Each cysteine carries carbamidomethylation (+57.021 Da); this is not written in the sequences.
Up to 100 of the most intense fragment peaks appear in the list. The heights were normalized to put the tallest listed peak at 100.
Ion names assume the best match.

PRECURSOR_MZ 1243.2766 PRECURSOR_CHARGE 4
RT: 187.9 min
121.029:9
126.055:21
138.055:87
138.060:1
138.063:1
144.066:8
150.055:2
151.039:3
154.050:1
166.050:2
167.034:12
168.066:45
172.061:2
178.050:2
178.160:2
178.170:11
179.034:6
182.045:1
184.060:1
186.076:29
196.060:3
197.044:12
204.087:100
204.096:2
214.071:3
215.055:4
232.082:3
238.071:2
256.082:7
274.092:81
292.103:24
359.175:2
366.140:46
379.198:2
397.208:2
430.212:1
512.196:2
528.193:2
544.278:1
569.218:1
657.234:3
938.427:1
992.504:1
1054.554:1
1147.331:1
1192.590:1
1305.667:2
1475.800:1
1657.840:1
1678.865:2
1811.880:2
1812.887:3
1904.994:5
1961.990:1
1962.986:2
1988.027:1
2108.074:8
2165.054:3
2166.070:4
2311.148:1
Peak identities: 1475.80 = y12 | 359.18 = b3 | 430.21 = b4 | 1657.84 = b14 | 138.06 = ox HexNAc fragment | 144.07 = ox HexNAc fragment | 168.07 = ox HexNAc-2H2O | 186.08 = ox HexNAc-H2O | 204.09 = ox HexNAc | 274.09 = ox NeuAc-H2O | 292.10 = ox NeuAc | 366.14 = ox HexHexNAc | 512.20 = ox HexHexNAcFuc | 528.19 = ox Hex2HexNAc | 657.23 = ox HexHexNAcNeuAc | 1054.55 = Y1(2+) | 1904.99 = Y0 | 2108.07 = Y1 | 2311.15 = Y2
Match: LMNAPLYLAEWQNITK plus an N-glycan near 3065 Da; its composition is open
Confidence: 0.90
Observed mass: 4969.077 Da

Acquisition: Sample conditions: organism: Mus musculus; material: brain; treatment: untreated; extract: C18 desalting, MAX then HILIC glycopeptide enrichment. Enzymatic digestion was performed using trypsin. Note that the data were acquired on Orbitrap Fusion Lumos with HCD fragmentation.